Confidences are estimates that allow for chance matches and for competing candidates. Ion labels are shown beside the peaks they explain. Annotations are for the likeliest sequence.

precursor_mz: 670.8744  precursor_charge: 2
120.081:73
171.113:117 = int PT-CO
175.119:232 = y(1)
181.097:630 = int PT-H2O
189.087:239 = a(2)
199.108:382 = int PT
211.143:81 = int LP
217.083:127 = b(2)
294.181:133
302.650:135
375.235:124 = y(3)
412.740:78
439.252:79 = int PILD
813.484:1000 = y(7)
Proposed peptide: SEPTLPILDLSR [probable]
Monoisotopic mass: 1339.7347 Da; Error: -0.4 ppm; Intensity explained: 88%; Bonds covered: 4 of 11; Order not fixed by the main ion series: S1-E2, P3-L5, P6-D9, L10-S11

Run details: Source species: Microbacterium sp. LEw-1055. Protein digestion was performed with trypsin. Data were collected on Q Exactive HF.